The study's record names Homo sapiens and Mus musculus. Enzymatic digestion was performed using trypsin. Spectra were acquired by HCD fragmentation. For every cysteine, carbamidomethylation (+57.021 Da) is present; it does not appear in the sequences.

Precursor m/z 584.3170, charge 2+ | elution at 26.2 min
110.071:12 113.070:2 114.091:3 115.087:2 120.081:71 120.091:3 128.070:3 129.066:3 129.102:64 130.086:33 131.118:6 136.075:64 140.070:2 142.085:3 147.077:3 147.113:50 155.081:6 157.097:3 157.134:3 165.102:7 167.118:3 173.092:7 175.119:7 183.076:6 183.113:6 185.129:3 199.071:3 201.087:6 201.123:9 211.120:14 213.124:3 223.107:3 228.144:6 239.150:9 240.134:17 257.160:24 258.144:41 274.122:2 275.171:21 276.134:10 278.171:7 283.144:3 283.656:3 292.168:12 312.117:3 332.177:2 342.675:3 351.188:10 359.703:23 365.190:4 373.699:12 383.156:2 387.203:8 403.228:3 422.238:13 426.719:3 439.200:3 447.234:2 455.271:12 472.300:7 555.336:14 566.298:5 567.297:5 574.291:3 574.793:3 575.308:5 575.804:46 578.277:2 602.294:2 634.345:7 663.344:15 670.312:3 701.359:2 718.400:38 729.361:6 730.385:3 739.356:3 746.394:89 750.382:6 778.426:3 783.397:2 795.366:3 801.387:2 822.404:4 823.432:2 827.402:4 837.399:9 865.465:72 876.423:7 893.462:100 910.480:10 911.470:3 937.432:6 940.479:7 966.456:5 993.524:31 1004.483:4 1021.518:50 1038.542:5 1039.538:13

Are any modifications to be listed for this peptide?
Modifications to report: none.

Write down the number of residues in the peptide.
9 residues in total.

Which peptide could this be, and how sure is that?
#1 ARLNQYFQK	0.99

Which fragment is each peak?
147.11 = y1; 275.17 = y2; 422.24 = y3; 827.40 = y6; 940.48 = y7; 228.14 = b2; 455.27 = b4; 292.17 = b5^2; 746.39 = b6; 373.70 = b6^2; 893.46 = b7; 447.23 = b7^2; 1021.52 = b8; 129.10 = y1-H2O; 130.09 = y1-NH3; 257.16 = y2-H2O; 258.14 = y2-NH3; 211.12 = b2-NH3; 566.30 = b5-NH3; 283.66 = b5-NH3^2; 729.36 = b6-NH3; 365.19 = b6-NH3^2; 876.42 = b7-NH3; 1004.48 = b8-NH3; 718.40 = a6; 865.47 = a7; 993.52 = a8; 575.31 = precursor-H2O^2; 575.80 = precursor-NH3^2; 276.13 = FQ internal; 120.08 = F immonium; 136.08 = Y immonium

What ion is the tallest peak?
Identity of m/z 893.462: b7 - the first 7 residues (ARLNQYF), charge 1+.